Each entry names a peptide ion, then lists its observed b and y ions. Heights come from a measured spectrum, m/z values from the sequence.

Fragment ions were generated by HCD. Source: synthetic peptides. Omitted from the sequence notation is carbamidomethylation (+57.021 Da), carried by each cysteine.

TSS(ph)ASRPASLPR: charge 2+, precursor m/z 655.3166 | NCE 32
175.1190   33 y_1, 272.1717   22 y_2, 385.2558   6 y_3, 398.7430   9 y_7^2+, 442.2591   15 y_8^2+,
477.7776   73 y_9^2+, 561.2768   9 y_10^2+, 640.3777   100 y_6, 670.2556   12 b_6

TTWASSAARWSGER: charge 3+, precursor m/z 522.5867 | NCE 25
203.1026   15 b_2, 389.1819   1 b_3, 466.7329   1 b_9^2+, 510.2545   4 y_9^2+, 553.7705   23 y_10^2+,
589.2891   45 y_11^2+, 682.3287   100 y_12^2+, 732.8525   5 y_13^2+

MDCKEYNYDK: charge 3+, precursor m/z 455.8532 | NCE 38
147.1128   77 y_1, 247.0747   13 b_2, 262.1397   100 y_2, 407.1053   4 b_3, 425.2031   62 y_3,
480.2271   11 y_7^2+, 539.2460   37 y_4, 560.2424   16 y_8^2+, 617.7559   4 y_9^2+, 664.2429   7 b_5,
702.3093   45 y_5, 831.3519   50 y_6, 959.4469   21 y_7

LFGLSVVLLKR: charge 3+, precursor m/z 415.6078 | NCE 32
175.1190   41 y_1, 261.1598   12 b_2, 303.2139   12 y_2, 314.7289   13 y_5^2+, 318.1812   8 b_3,
364.2631   9 y_6^2+, 407.7791   25 y_7^2+, 416.2980   47 y_3, 464.3211   8 y_8^2+, 492.8318   23 y_9^2+,
529.3820   65 y_4, 628.4504   100 y_5, 727.5189   37 y_6, 814.5509   94 y_7, 927.6349   7 y_8,
984.6564   10 y_9

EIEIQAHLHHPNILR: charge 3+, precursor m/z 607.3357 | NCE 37
175.1190   22 y_1, 243.1339   18 b_2, 306.6950   4 y_5^2+, 372.1765   5 b_3, 375.2245   11 y_6^2+,
515.3300   4 y_4, 568.8254   13 y_9^2+, 604.3440   17 y_10^2+, 612.3828   100 y_5, 668.3733   4 y_11^2+,
724.9153   13 y_12^2+, 749.4417   55 y_6, 789.4366   18 y_13^2+, 886.5006   61 y_7, 999.5847   27 y_8,
1136.6436   5 y_9

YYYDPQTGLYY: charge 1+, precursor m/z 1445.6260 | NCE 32
327.1339   42 b_2, 345.1445   27 y_2, 458.2286   3 y_3, 490.1973   9 b_3, 605.2242   49 b_4,
616.2977   11 y_5, 702.2770   7 b_5, 830.3356   17 b_6, 841.4091   100 y_7, 931.3832   23 b_7,
988.4047   23 b_8, 1101.4888   36 b_9, 1264.5521   5 b_10

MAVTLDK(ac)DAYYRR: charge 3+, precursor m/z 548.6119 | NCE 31
175.1190   6 y_1, 203.0849   24 b_2, 302.1533   5 b_3, 364.6956   9 y_5^2+, 507.2618   31 y_7^2+,
564.7753   18 y_8^2+, 621.3173   27 y_9^2+, 671.8411   100 y_10^2+, 721.3754   94 y_11^2+, 728.3839   6 y_5,
756.8939   76 y_12^2+